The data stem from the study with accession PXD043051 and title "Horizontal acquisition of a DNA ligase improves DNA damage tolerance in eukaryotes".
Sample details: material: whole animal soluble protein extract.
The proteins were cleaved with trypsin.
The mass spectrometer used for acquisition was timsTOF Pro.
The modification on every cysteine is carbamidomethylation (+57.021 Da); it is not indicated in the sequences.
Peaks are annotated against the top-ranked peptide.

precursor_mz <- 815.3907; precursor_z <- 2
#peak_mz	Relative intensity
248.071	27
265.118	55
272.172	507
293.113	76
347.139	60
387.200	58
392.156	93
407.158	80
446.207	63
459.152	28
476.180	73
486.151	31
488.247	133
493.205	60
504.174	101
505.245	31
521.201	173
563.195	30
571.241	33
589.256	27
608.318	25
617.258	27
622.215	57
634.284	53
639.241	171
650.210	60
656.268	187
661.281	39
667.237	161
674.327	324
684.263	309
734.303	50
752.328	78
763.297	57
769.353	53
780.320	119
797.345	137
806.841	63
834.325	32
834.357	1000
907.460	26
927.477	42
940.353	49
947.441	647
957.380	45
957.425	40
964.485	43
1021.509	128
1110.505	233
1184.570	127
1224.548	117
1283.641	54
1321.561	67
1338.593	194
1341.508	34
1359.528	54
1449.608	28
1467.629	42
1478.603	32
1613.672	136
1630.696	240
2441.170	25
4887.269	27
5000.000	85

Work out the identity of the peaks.
1021.51 is y10 | 1184.57 is y11 | 446.21 is b4 | 347.14 is b3 | 387.20 is y3-17 | 1283.64 is y12 | 964.49 is y9 | 248.07 is b2 | 907.46 is y8 | 608.32 is y5

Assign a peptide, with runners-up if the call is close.
1. SCVVYGGADIGFQTR (prob. 0.99)
Likely co-fragmented peptide: YENNYICWTDPR, 2+, precursor 815.85. Ions: 272.17 is y2 | 293.11 is b2 | 407.16 is b3 | 488.25 is y4 | 521.20 is b4 | 674.33 is y5 | 684.26 is b5 | 797.35 is b6 | 834.36 is y6 | 947.44 is y7 | 957.38 is b7 | 1110.51 is y8 | 1224.55 is y9 | 1338.59 is y10 | 1359.53 is b10 | 1467.63 is y11